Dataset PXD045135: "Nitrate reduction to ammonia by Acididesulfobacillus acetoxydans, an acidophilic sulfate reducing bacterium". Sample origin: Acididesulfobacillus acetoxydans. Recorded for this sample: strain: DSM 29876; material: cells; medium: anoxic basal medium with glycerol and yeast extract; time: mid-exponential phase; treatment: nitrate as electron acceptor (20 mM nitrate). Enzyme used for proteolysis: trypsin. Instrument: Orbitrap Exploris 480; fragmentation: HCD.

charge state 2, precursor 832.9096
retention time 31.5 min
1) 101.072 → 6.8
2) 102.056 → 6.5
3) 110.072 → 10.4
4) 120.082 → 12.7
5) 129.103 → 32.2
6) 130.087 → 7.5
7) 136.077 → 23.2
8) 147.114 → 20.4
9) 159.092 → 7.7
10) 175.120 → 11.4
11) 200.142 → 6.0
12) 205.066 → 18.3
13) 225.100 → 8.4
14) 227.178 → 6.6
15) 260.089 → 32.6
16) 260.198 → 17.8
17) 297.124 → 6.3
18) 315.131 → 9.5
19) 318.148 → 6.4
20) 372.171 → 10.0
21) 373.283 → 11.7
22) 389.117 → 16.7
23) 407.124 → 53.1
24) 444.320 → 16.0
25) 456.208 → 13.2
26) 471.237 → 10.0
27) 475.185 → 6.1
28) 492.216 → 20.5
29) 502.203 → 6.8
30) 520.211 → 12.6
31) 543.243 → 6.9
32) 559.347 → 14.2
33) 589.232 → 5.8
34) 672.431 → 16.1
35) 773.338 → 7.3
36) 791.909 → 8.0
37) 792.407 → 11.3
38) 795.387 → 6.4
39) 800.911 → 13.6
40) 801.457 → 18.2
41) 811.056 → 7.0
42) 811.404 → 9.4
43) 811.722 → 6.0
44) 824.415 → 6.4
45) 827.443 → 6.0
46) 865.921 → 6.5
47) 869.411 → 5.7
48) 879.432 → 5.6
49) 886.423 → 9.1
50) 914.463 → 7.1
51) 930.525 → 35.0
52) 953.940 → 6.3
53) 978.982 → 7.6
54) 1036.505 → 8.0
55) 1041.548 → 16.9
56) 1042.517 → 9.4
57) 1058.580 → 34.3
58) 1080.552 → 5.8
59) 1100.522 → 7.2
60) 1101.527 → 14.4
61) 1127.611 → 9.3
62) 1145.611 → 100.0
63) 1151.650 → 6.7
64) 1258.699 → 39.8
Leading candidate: SDGM[Oxidation]LSQEEIDALLK - confident, 99%
Modifications: oxidation on M4 | Mass error: +4.3 ppm | Cleavages seen: 11 of 14 | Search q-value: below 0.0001 | Species: Acididesulfobacillus acetoxydans | Observed mass: 1663.805 Da | Residues the ladder does not order: S1-G3
Fragment annotation: 147.114 is y1, 260.198 is y2, 373.283 is y3, 444.320 is y4, 559.347 is y5, 672.431 is y6, 930.525 is y8, 1058.580 is y9, 1145.611 is y10, 1258.699 is y11, 260.089 is b3, 407.124 is b4, 520.211 is b5, 129.103 is y1-H2O, 130.087 is y1-NH3, 1041.548 is y9-NH3, 1127.611 is y10-H2O, 389.117 is b4-H2O, 456.208 is b5-CH4SO, 502.203 is b5-H2O, 543.243 is b6-CH4SO, 589.232 is b6-H2O, 492.216 is a5, 800.911 is prec-CH4SO++, 205.066 is int(GM[Oxidation]), 227.178 is int(LL), 318.148 is int(GM[Oxidation]L), 101.072 is Q immonium, 102.056 is E immonium